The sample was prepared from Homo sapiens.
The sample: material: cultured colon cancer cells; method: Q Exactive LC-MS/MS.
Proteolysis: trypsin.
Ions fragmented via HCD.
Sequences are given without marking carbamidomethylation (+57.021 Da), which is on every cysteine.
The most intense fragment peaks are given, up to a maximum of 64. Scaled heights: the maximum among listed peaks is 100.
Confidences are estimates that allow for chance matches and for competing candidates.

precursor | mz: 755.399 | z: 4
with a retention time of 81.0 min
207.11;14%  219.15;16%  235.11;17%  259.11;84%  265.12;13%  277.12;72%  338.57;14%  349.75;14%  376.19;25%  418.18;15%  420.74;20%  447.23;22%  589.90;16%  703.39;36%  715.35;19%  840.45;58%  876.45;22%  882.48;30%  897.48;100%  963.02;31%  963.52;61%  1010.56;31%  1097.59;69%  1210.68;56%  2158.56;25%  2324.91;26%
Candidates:
- [Acetyl]-SFVAYEELIKEGDTAILSLGHGAMVAVR - probable
Chemical formula: C135H216N34O42S; Theoretical neutral mass: 3017.5532 Da; Explained intensity: 77%; Backbone bonds with an ion: 10 of 27; Precursor neutral mass: 3017.567 Da; Residues whose order the peaks leave open: S1-F2, Y5-I9, K10-I16, G22-R28
Assigned peaks:
y9 897.48
b2-H2O 259.11
b2 277.12
y11 1097.59
y19^2+i 963.52
y8 840.45
y12 1210.68
y7 703.39
y19^2 963.02
y10 1010.56
b3 376.19
b4 447.23
y8^2 420.74
internal AY 235.11
internal AY-CO 207.11